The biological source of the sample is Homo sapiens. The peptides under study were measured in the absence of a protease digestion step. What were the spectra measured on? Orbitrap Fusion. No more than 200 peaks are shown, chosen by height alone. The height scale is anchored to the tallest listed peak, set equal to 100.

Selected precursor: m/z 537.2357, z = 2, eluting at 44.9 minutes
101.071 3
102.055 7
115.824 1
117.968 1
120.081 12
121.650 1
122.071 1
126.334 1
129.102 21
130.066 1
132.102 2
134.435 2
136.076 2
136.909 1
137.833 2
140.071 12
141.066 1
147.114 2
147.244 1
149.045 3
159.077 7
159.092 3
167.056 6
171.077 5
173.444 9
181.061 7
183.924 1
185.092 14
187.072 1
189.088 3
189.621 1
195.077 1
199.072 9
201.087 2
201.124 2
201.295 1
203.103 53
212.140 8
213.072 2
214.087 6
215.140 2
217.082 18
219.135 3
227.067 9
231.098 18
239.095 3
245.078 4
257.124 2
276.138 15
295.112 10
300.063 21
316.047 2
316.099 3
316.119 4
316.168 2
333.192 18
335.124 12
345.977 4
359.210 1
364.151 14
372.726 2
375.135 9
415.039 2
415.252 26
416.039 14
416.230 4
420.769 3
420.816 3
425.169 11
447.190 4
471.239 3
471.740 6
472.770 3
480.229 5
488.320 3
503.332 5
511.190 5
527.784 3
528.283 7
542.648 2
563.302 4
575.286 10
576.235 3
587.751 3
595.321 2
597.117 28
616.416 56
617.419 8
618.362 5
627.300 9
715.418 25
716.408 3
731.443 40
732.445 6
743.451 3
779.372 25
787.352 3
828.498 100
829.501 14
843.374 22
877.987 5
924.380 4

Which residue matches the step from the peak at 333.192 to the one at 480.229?
The spacing of 147.037 matches methionine (M) with oxidation, whose residue mass is 147.035.

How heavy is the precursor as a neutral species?
By the relation M = (m/z − 1.00728) × 2, M is 1072.457 Da.

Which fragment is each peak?
* 102.06 = immonium E
* 120.08 = immonium F
* 159.09 = immonium W
* 203.10 = a2
* 231.10 = b2
* 316.17 = y2-NH3
* 333.19 = y2
* 416.23 = y3-CH4SO
* 480.23 = y3
* 563.30 = y4-CH4SO
* 576.24 = b5-H2O
* 627.30 = y4
* 779.37 = y6-CH4SO
* 843.37 = y6

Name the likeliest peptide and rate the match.
TESEFM(+15.99)KW
How sure: 0.95

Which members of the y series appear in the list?
y2, y3, y4 and y6.

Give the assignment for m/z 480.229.
m/z 480.229 is y3: the last 3 residues (MKW), charge 1+.

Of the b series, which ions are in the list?
b2.